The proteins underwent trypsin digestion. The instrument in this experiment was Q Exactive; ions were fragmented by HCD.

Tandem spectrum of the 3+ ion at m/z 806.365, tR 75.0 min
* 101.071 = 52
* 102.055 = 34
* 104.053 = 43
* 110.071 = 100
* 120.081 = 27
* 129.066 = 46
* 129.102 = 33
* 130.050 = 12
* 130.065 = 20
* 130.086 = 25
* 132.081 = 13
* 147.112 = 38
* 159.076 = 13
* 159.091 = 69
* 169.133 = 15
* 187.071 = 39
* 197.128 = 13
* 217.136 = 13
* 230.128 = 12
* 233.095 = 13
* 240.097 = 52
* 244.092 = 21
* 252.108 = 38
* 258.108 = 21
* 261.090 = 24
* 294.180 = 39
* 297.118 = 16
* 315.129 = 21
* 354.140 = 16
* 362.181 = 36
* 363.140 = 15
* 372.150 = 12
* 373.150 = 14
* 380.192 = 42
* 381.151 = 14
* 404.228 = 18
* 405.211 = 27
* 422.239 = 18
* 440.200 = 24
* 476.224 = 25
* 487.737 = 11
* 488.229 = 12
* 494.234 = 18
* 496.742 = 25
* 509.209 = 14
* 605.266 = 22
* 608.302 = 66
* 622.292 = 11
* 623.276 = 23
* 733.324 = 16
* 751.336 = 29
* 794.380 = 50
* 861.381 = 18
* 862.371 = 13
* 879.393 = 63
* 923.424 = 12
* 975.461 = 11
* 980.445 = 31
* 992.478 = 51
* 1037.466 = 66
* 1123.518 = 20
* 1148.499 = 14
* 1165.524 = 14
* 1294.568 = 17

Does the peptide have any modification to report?
No, none.

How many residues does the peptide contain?
Length: 20 residues.

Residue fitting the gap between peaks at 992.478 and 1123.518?
A residue mass of 131.040, that of methionine (M), matches the observed gap of 131.040.

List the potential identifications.
- EIHNEQQLMEQGGEWGEQFK (confidence 99%)

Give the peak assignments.
101.071	immonium Q
102.055	a1
104.053	immonium M
110.071	immonium H
120.081	immonium F
129.102	y1-H2O
130.086	y1-NH3
147.112	y1
159.076	GE-CO internal
159.091	immonium W
187.071	GE internal
233.095	ME-CO internal
240.097	EQ-H2O internal
244.092	NE internal
252.108	HN internal
258.108	EQ internal
261.090	ME internal
294.180	y2
297.118	EQG-H2O internal
315.129	EQG internal
354.140	NEQ-H2O internal
362.181	b3-H2O
363.140	HNE-H2O internal
372.150	NEQ internal
373.150	GEW internal
380.192	b3
381.151	HNE internal
404.228	y3-H2O
405.211	y3-NH3
422.239	y3
440.200	b7++
476.224	b4-H2O
487.737	b8-H2O++
488.229	b8-NH3++
494.234	b4
496.742	b8++
509.209	HNEQ internal
605.266	b5-H2O
608.302	y5
623.276	b5
733.324	b6-H2O
751.336	b6
794.380	y6
861.381	b7-H2O
862.371	b7-NH3
879.393	b7
923.424	y7
980.445	y8
992.478	b8
1037.466	y9
1123.518	b9
1148.499	y10-NH3
1165.524	y10
1294.568	y11

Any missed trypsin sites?
There are none.

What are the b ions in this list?
b3, b4, b5, b6, b7, b8 and b9.